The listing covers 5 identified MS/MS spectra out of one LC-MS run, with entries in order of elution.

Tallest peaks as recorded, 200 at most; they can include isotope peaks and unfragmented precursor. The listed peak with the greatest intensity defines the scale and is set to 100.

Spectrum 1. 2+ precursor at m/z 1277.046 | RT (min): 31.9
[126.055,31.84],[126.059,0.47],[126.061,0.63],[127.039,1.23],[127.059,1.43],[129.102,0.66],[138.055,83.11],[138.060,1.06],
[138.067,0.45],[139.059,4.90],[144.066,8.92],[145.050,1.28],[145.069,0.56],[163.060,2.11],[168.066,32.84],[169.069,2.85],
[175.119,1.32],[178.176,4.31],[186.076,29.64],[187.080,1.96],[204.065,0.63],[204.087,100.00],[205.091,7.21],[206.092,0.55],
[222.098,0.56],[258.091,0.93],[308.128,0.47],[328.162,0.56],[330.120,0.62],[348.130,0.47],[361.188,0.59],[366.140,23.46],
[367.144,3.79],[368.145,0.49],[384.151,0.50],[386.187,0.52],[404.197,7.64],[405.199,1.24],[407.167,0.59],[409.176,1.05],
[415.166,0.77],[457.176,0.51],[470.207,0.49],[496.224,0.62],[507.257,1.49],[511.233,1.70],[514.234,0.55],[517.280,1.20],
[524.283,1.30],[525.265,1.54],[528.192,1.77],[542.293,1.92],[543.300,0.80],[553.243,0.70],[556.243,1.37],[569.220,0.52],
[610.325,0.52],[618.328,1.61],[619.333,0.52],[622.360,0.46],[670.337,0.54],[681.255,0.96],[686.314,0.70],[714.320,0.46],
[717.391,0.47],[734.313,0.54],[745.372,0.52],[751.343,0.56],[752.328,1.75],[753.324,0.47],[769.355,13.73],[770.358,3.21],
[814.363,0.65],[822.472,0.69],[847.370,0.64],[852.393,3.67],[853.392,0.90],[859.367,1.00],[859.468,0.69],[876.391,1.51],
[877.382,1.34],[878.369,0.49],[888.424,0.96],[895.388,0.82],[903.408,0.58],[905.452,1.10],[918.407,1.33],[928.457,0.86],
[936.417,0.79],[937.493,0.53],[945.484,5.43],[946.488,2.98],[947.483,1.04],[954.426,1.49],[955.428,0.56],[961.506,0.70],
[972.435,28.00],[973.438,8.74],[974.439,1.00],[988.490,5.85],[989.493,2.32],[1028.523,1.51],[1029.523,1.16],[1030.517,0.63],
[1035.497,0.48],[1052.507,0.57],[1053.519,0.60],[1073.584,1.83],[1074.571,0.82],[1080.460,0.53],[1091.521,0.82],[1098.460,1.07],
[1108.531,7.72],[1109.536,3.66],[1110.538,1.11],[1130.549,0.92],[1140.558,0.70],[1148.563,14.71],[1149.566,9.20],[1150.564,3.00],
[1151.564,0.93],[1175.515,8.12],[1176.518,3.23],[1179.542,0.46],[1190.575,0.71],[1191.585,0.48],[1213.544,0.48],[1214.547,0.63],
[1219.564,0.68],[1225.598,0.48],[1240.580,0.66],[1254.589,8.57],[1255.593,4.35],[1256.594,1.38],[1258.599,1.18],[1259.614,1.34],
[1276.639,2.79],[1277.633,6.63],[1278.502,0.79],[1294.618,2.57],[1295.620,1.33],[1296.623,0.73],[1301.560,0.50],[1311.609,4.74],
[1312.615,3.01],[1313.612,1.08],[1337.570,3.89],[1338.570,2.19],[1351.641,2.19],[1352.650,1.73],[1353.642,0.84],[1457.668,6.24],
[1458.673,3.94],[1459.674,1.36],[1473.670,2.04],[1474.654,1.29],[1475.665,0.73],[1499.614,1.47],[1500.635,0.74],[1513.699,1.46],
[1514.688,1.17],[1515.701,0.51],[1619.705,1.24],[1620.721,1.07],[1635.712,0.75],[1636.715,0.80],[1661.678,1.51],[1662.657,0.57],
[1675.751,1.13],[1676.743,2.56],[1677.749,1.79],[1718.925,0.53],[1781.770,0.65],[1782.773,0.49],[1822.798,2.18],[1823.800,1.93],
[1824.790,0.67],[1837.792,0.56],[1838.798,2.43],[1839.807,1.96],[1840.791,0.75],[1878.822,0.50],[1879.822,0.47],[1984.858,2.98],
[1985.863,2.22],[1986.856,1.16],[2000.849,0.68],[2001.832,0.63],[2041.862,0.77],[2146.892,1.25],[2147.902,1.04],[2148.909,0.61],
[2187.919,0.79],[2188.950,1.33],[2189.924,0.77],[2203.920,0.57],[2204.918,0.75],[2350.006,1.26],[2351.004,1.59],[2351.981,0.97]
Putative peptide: GGN[Glycan:HexNAc4Hex4Fuc1]VTLPC[Carbamidomethyl]K isolated at M+1 (confidence 0.90)
Formula: C101H170N16O57S
Calculated monoisotopic mass: 2551.0616 Da
Bonds covered: 3 of 8
Residues the ladder does not order: G1-V4, P7-K9
Fragment assignments: y1-H2O (129.102); HexNAc fragment oxonium (138.055); HexNAc fragment oxonium isotope (139.059); HexNAc fragment oxonium (144.066); HexNAc fragment oxonium isotope (145.069); HexNAc-2H2O oxonium (168.066); HexNAc-2H2O oxonium isotope (169.069); HexNAc-H2O oxonium (186.076); HexNAc-H2O oxonium isotope (187.080); HexNAc oxonium (204.087); HexNAc oxonium isotope (205.091); HexNAc oxonium 2nd isotope (206.092); PC[Carbamidomethyl] internal (258.091); HexHexNAc oxonium (366.140); HexHexNAc oxonium isotope (367.144); HexHexNAc oxonium 2nd isotope (368.145); y3-H2O (386.187); y3 (404.197); y3 isotope (405.199); y4 (517.280); b6-H2O (524.283); b6-NH3 (525.265); Hex2HexNAc oxonium (528.192); b6 (542.293); b6 isotope (543.300); y5 (618.328); y5 isotope (619.333); Y0 (945.484); Y0 isotope (946.488); Y0 2nd isotope (947.483); Y1 (1148.563); Y1 isotope (1149.566); Y1 2nd isotope (1150.564); Y1 3rd isotope (1151.564); Y1+Fuc (1294.618); Y1+Fuc isotope (1295.620); Y1+Fuc 2nd isotope (1296.623); Y2 (1351.641); Y2 isotope (1352.650); Y2 2nd isotope (1353.642); Y3 (1513.699); Y4 (1675.751); Y4 isotope (1676.743); Y4 2nd isotope (1677.749)

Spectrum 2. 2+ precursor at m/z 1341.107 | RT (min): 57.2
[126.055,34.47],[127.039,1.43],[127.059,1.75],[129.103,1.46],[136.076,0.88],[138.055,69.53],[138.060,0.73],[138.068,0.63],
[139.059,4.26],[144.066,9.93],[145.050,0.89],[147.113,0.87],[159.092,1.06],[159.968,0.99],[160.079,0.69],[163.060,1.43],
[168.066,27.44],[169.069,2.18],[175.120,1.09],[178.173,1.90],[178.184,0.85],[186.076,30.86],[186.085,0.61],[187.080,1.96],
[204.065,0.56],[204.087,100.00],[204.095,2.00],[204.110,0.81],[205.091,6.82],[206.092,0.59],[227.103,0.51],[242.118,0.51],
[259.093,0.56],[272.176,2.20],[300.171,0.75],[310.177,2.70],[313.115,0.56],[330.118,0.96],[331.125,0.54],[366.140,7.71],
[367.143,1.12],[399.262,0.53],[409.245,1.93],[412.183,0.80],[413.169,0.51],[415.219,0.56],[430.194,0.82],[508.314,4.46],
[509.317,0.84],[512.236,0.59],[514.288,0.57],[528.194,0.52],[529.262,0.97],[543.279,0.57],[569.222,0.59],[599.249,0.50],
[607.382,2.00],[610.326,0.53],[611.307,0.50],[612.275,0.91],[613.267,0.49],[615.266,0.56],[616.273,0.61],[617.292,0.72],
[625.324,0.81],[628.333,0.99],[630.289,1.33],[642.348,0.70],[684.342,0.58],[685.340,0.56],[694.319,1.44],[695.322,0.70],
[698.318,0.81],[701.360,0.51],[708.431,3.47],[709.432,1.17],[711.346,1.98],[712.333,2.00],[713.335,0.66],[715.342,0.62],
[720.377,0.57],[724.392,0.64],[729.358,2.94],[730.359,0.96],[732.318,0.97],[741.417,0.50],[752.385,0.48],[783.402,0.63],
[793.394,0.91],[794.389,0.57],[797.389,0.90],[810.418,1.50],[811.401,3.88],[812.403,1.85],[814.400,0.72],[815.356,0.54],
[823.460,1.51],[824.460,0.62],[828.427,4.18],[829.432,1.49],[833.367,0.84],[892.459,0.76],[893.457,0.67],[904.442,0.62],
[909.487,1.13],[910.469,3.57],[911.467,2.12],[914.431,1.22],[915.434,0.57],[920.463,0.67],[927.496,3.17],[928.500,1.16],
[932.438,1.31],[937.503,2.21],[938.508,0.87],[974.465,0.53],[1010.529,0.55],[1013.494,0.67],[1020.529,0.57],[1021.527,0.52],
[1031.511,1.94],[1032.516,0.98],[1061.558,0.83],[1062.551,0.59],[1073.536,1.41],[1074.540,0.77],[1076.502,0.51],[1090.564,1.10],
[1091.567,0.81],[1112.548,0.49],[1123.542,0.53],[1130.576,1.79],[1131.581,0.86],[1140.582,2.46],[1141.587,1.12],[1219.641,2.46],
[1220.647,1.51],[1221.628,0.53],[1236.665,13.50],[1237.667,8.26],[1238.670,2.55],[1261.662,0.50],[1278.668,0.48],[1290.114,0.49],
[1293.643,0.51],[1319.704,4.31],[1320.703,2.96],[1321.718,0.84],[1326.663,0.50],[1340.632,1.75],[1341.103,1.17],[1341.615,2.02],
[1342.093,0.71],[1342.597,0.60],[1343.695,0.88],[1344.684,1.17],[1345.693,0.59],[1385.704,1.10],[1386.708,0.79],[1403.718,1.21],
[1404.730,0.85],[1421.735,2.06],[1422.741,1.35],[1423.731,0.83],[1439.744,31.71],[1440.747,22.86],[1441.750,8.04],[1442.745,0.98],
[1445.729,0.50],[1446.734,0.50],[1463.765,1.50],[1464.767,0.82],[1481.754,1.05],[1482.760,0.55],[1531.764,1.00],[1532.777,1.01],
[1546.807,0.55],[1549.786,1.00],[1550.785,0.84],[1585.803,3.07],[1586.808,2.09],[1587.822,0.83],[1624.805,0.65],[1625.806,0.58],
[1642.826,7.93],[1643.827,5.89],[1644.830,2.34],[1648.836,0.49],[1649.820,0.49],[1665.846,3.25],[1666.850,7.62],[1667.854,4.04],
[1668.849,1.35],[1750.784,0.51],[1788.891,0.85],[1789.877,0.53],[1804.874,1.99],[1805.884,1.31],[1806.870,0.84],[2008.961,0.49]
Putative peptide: WIN[Glycan:HexNAc4Hex3Fuc1]DTVVVYK (confidence 0.90)
Formula: C115H181N17O55
Calculated monoisotopic mass: 2680.1889 Da
Bonds covered: 8 of 9
From protein: Inactive dipeptidyl peptidase 10 (Dpp10, Q6NXK7)
Protein positions: 89-98
Residues the ladder does not order: W1-I2
Fragment assignments: y1-H2O (129.103); HexNAc fragment oxonium (138.055); HexNAc fragment oxonium isotope (139.059); HexNAc fragment oxonium (144.066); W immonium (159.092); HexNAc-2H2O oxonium (168.066); HexNAc-2H2O oxonium isotope (169.069); HexNAc-H2O oxonium (186.076); HexNAc-H2O oxonium isotope (187.080); HexNAc oxonium (204.087); HexNAc oxonium isotope (205.091); HexNAc oxonium 2nd isotope (206.092); a2 (272.176); y2 (310.177); NDT-H2O internal (313.115); NDT internal (331.125); HexHexNAc oxonium (366.140); HexHexNAc oxonium isotope (367.143); TVVV internal (399.262); y3 (409.245); DTVV internal (415.219); NDTV internal (430.194); y4 (508.314); y4 isotope (509.317); y5 (607.382); b5 (630.289); a6 (701.360); y6 (708.431); y6 isotope (709.432); b6-H2O (711.346); b6-NH3 (712.333); b6-NH3 isotope (713.335); b6 (729.358); b6 isotope (730.359); b7-H2O (810.418); b7-NH3 (811.401); b7-NH3 isotope (812.403); y7 (823.460); y7 isotope (824.460); b7 (828.427); b7 isotope (829.432); b8-H2O (909.487); b8-NH3 (910.469); b8-NH3 isotope (911.467); b8 (927.496); b8 isotope (928.500); y8 (937.503); y8 isotope (938.508); b9-NH3 (1073.536); b9-NH3 isotope (1074.540); b9 (1090.564); b9 isotope (1091.567); Y0 (1236.665); Y0 isotope (1237.667); Y0 2nd isotope (1238.670); prec 2+ (1341.103); prec 2+ isotope (1341.615); Y1 (1439.744); Y1 isotope (1440.747); Y1 2nd isotope (1441.750); Y1 3rd isotope (1442.745); Y1+Fuc (1585.803); Y1+Fuc isotope (1586.808); Y1+Fuc 2nd isotope (1587.822); Y2 (1642.826); Y2 isotope (1643.827); Y2 2nd isotope (1644.830); Y3 (1804.874); Y3 isotope (1805.884)

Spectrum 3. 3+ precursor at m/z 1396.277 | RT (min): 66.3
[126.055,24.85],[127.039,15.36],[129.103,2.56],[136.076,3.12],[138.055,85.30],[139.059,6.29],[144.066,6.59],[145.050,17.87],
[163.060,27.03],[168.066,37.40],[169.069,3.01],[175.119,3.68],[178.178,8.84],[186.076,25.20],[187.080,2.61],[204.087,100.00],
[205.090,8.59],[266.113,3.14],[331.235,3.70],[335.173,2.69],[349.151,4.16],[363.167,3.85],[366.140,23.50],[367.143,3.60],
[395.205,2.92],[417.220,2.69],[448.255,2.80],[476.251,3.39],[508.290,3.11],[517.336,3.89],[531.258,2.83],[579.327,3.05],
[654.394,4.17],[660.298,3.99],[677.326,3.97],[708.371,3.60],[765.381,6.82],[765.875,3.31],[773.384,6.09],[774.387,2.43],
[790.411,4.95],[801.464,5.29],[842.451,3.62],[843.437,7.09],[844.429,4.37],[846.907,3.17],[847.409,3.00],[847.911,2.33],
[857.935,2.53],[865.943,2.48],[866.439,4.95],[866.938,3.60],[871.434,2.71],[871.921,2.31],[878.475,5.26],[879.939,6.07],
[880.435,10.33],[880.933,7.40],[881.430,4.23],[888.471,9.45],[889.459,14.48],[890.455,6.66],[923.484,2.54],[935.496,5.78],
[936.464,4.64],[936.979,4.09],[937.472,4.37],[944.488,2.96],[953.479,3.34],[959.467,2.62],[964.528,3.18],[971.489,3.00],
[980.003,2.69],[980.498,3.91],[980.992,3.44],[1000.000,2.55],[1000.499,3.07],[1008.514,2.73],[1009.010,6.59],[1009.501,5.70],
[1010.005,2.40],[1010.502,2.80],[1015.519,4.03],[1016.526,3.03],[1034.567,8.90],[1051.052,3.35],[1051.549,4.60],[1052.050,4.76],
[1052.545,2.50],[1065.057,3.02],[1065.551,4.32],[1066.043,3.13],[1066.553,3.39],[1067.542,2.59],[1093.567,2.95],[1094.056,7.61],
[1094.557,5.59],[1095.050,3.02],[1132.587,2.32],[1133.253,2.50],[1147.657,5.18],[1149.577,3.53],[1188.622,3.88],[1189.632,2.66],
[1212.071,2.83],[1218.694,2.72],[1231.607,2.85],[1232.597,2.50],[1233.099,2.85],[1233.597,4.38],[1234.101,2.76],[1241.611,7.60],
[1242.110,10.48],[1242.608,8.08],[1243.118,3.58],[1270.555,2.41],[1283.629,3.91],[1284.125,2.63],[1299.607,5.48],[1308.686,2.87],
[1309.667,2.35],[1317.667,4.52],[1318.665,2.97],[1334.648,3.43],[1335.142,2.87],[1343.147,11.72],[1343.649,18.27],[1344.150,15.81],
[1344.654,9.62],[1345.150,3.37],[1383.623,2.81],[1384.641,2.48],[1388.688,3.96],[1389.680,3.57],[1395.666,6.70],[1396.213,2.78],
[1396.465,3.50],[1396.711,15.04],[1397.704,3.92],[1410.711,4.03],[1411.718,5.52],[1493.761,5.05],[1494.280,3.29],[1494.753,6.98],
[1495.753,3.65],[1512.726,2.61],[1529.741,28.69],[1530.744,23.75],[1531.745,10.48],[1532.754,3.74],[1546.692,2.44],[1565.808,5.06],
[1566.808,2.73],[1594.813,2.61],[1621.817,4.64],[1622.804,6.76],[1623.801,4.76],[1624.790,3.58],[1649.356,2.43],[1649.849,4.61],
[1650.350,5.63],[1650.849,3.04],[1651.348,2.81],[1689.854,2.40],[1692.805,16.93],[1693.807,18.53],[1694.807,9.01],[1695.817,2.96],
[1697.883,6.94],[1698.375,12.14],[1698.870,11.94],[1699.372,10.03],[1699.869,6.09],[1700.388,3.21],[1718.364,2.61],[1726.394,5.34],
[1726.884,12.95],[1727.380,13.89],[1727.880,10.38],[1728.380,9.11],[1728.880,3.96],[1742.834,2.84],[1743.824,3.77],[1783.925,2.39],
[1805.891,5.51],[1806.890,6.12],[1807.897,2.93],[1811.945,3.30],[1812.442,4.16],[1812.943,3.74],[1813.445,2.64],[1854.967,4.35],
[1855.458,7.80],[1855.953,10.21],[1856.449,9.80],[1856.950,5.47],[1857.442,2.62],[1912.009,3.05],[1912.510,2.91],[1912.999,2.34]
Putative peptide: ANYSLQIYPDESHYFHSVALK, glycosylated (about 1705 Da of glycan, composition uncertain) (confidence 0.90)
Fragment assignments: y1-H2O (129.103); Y immonium (136.076); HexNAc fragment oxonium (138.055); HexNAc fragment oxonium isotope (139.059); HexNAc fragment oxonium (144.066); HexNAc-2H2O oxonium (168.066); HexNAc-2H2O oxonium isotope (169.069); HexNAc-H2O oxonium (186.076); HexNAc-H2O oxonium isotope (187.080); HexNAc oxonium (204.087); HexNAc oxonium isotope (205.090); y3 (331.235); b3 (349.151); HexHexNAc oxonium (366.140); HexHexNAc oxonium isotope (367.143); HSVA internal (395.205); y5 (517.336); b5-H2O (531.258); y6 (654.394); b6-NH3 (660.298); b6 (677.326); y13 2+ (765.381); b7-NH3 (773.384); b7-NH3 isotope (774.387); b7 (790.411); y7 (801.464); y14 2+ (846.907); y14 2+ isotope (847.409); y14 2+ 2nd isotope (847.911); b8 (953.479); y8 (964.528); y10 (1188.622); y10 isotope (1189.632); Y0 2+ (1241.611); Y0 2+ isotope (1242.110); Y0 2+ 2nd isotope (1242.608); Y0 2+ 3rd isotope (1243.118); y11 (1317.667); y11 isotope (1318.665); Y1 2+ (1343.147); Y1 2+ isotope (1343.649); Y1 2+ 2nd isotope (1344.150); Y1 2+ 3rd isotope (1344.654); y13-NH3 (1512.726); y13 (1529.741); y13 isotope (1530.744); y13 2nd isotope (1531.745); y13 3rd isotope (1532.754); y14 (1692.805); y14 isotope (1693.807); y14 2nd isotope (1694.807); y14 3rd isotope (1695.817); y15 (1805.891); y15 isotope (1806.890); y15 2nd isotope (1807.897)

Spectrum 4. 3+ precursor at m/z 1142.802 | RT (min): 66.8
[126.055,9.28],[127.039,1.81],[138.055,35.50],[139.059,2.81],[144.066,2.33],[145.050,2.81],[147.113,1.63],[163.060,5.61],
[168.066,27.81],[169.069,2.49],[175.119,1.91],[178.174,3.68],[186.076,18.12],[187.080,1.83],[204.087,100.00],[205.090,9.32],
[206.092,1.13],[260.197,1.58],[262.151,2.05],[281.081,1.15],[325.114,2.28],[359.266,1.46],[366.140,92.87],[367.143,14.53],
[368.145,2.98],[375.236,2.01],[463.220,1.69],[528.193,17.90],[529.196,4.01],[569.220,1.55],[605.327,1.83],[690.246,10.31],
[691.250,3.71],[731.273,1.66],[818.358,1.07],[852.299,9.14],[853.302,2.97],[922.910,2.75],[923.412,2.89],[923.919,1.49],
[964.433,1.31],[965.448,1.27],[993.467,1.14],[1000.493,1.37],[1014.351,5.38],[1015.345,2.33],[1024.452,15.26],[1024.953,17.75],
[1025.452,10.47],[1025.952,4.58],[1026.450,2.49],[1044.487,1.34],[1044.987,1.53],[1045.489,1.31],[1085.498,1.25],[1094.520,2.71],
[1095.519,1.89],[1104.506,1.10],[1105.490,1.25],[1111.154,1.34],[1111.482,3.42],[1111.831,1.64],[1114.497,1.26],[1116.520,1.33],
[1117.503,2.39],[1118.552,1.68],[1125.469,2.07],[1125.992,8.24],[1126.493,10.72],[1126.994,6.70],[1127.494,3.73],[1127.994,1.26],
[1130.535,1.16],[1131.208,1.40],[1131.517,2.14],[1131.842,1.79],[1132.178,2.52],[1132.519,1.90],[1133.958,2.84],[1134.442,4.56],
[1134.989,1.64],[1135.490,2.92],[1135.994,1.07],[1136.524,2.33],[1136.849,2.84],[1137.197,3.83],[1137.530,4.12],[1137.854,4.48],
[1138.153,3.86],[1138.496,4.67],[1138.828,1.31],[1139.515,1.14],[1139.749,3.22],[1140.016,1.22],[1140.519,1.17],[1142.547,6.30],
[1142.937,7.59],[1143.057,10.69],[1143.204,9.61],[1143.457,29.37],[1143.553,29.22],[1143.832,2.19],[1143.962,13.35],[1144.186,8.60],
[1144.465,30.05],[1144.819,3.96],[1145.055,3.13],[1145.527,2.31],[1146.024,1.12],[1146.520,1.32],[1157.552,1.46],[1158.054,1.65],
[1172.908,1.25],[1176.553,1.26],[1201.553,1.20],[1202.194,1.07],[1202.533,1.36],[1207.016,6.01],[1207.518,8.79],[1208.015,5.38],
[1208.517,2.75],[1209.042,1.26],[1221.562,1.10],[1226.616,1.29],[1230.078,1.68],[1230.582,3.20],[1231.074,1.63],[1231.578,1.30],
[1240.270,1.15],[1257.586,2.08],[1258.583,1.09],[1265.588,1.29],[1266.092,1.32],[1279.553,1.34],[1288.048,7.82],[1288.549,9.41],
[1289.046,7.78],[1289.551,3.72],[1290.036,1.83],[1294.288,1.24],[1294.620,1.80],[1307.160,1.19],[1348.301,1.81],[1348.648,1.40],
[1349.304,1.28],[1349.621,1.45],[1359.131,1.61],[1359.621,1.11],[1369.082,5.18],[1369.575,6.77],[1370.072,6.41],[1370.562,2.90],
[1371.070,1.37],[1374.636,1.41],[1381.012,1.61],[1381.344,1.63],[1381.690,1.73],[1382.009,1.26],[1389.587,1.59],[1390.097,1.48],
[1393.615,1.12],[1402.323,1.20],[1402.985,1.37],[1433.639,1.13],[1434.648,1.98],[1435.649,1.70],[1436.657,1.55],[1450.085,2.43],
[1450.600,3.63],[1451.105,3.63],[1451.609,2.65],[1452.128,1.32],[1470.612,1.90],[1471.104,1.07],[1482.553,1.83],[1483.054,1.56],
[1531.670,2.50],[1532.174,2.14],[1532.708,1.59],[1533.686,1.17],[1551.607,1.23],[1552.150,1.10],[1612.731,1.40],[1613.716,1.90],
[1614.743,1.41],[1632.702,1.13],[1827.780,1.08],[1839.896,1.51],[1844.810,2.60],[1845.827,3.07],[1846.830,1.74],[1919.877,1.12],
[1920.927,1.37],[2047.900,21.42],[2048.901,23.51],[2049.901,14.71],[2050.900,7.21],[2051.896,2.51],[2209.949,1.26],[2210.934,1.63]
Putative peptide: DAMVGN[Glycan:HexNAc3Hex6]YTC[Carbamidomethyl]EVTELSR (confidence 0.90)
Formula: C135H220N24O74S2
Calculated monoisotopic mass: 3425.3631 Da
Bonds covered: 6 of 15
From protein: Leukocyte surface antigen CD47 (Cd47, Q61735)
Protein positions: 104-119
Residues the ladder does not order: D1-N6, T8-V11, T12-E13
Fragment assignments: HexNAc fragment oxonium (138.055); HexNAc fragment oxonium isotope (139.059); HexNAc fragment oxonium (144.066); HexNAc-2H2O oxonium (168.066); HexNAc-2H2O oxonium isotope (169.069); y1 (175.119); HexNAc-H2O oxonium (186.076); HexNAc-H2O oxonium isotope (187.080); HexNAc oxonium (204.087); HexNAc oxonium isotope (205.090); HexNAc oxonium 2nd isotope (206.092); y2 (262.151); HexHexNAc oxonium (366.140); HexHexNAc oxonium isotope (367.143); HexHexNAc oxonium 2nd isotope (368.145); y3 (375.236); Hex2HexNAc oxonium (528.193); Hex2HexNAc oxonium isotope (529.196); y5 (605.327); Y0 2+ (922.910); Y0 2+ isotope (923.412); Y0 2+ 2nd isotope (923.919); Y1 2+ (1024.452); Y1 2+ isotope (1024.953); Y1 2+ 2nd isotope (1025.452); Y1 2+ 3rd isotope (1025.952); y9 (1094.520); y9 isotope (1095.519); Y2 2+ (1125.992); Y2 2+ isotope (1126.493); Y2 2+ 2nd isotope (1126.994); Y2 2+ 3rd isotope (1127.494); Y3 2+ (1207.016); Y3 2+ isotope (1207.518); Y3 2+ 2nd isotope (1208.015); Y3 2+ 3rd isotope (1208.517); y10 (1257.586); y10 isotope (1258.583); Y4 2+ (1288.048); Y4 2+ isotope (1288.549); Y4 2+ 2nd isotope (1289.046); Y4 2+ 3rd isotope (1289.551); Y5 2+ (1369.082); Y5 2+ isotope (1369.575); Y5 2+ 2nd isotope (1370.072); Y5 2+ 3rd isotope (1370.562); Y0 (1844.810); Y0 isotope (1845.827); Y0 2nd isotope (1846.830); Y1 (2047.900); Y1 isotope (2048.901); Y1 2nd isotope (2049.901); Y1 3rd isotope (2050.900)

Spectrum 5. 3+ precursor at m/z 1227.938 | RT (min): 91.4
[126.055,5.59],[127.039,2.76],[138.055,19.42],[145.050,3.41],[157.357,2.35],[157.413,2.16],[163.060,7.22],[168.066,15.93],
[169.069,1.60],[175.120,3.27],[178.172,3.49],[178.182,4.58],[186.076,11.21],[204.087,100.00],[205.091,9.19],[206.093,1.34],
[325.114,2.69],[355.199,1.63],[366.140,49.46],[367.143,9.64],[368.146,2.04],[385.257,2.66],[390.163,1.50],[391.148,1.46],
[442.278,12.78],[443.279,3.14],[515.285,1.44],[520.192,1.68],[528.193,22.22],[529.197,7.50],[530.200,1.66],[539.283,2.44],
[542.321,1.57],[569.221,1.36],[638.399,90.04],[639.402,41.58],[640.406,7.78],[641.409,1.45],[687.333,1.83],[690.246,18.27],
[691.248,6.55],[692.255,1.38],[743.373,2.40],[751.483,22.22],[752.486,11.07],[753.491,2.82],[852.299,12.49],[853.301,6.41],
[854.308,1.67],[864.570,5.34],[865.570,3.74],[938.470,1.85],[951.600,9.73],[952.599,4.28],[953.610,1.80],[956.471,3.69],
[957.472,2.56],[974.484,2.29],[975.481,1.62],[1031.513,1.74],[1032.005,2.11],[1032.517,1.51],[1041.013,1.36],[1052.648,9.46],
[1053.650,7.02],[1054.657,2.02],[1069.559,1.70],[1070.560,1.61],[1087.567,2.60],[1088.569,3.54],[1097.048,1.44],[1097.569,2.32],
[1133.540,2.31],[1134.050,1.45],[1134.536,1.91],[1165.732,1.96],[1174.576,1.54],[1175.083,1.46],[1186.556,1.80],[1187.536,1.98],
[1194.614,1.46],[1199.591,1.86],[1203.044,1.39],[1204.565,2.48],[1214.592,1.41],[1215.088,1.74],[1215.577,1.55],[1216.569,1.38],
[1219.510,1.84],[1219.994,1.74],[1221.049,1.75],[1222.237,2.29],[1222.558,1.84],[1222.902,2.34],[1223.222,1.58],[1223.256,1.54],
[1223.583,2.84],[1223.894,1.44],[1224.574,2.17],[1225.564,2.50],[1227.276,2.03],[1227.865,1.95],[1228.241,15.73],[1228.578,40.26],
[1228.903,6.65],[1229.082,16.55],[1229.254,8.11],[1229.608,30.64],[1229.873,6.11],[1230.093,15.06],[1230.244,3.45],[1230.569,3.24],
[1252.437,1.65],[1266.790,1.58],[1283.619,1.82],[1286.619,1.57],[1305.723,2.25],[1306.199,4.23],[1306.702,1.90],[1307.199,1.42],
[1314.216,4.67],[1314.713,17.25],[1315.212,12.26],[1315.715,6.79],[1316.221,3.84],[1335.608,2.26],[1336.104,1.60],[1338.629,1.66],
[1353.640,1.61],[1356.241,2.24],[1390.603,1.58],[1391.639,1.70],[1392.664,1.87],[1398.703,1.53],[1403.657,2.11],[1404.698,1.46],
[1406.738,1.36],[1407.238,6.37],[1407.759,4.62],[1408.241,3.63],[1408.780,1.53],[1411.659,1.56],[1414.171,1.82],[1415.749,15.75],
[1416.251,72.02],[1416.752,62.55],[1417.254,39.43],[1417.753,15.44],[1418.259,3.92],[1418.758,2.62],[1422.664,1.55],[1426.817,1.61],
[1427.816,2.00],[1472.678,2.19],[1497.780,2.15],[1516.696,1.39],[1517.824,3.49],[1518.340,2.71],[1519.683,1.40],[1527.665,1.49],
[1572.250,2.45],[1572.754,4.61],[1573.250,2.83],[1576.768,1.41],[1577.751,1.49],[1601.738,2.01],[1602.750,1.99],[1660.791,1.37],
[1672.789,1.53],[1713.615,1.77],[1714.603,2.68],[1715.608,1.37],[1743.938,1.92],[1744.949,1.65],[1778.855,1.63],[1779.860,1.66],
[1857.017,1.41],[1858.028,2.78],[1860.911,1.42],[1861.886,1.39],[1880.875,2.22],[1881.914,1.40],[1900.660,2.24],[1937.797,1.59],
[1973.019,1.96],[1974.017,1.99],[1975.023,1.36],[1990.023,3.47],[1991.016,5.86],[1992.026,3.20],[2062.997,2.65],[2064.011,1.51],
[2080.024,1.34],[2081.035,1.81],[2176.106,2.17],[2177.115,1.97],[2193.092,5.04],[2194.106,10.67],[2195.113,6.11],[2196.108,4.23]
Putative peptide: SVSVAAGDSTVLN[Glycan:HexNAc2Hex4]C[Carbamidomethyl]TLTSLLPVGPIR (confidence 0.90)
Formula: C153H261N33O68S
Calculated monoisotopic mass: 3680.7700 Da
Bonds covered: 14 of 25
From protein: Tyrosine-protein phosphatase non-receptor type substrate 1 (Sirpa, P97797)
Protein positions: 42-67
Residues the ladder does not order: S1-D8, S9-V11, P21-V22, P24-I25
Fragment assignments: HexNAc fragment oxonium (138.055); HexNAc-2H2O oxonium (168.066); HexNAc-2H2O oxonium isotope (169.069); y1 (175.120); HexNAc-H2O oxonium (186.076); HexNAc oxonium (204.087); HexNAc oxonium isotope (205.091); HexNAc oxonium 2nd isotope (206.093); b4-H2O (355.199); HexHexNAc oxonium (366.140); HexHexNAc oxonium isotope (367.143); HexHexNAc oxonium 2nd isotope (368.146); y3 (385.257); y4 (442.278); y4 isotope (443.279); Hex2HexNAc oxonium (528.193); Hex2HexNAc oxonium isotope (529.197); Hex2HexNAc oxonium 2nd isotope (530.200); y6 (638.399); y6 isotope (639.402); y6 2nd isotope (640.406); y6 3rd isotope (641.409); b8 (687.333); y7 (751.483); y7 isotope (752.486); y7 2nd isotope (753.491); y8 (864.570); y8 isotope (865.570); y9 (951.600); y9 isotope (952.599); y9 2nd isotope (953.610); b11-H2O (956.471); b11-H2O isotope (957.472); b11 (974.484); b11 isotope (975.481); y10 (1052.648); y10 isotope (1053.650); y10 2nd isotope (1054.657); b12-H2O (1069.559); b12-H2O isotope (1070.560); b12 (1087.567); y11 (1165.732); y12 (1266.790); Y0 2+ (1314.216); Y1 2+ (1415.749); y13 (1426.817); y13 isotope (1427.816); b20 (1990.023); b20 isotope (1991.016); b20 2nd isotope (1992.026)

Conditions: Proteolysis: trypsin. Fragmentation by HCD; spectra measured on Orbitrap Fusion Lumos.